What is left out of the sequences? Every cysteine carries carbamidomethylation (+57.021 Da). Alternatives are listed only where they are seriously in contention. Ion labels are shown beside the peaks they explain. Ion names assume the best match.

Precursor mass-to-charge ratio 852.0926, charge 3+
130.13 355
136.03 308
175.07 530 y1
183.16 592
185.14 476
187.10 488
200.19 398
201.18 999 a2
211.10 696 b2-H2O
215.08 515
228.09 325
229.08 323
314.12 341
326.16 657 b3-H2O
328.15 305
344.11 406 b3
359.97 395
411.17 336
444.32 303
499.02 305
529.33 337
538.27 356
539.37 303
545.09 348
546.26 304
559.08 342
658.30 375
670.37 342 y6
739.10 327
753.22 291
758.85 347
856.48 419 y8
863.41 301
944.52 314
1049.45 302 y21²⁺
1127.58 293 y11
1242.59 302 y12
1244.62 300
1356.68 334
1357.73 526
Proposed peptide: EVDLSGADVDVVIDLASGEHSATVR
Match confidence: fairly high, 90%
Chemical formula: C107H176N30O42
Calculated mass: 2553.2558 Da
Precursor mass error: +0.1 ppm
Intensity explained: 31%

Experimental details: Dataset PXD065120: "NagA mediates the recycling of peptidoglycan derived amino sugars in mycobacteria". Biological source: Mycolicibacterium smegmatis. Sample conditions: material: whole cells; medium: Middlebrook 7H9; time: mid-exponential phase (OD600 0.8); genotype: nagA deletion mutant. The digesting enzyme was trypsin. Note that the instrument was Orbitrap Fusion. Fragments were measured at unit resolution, so match them within 0.5 m/z.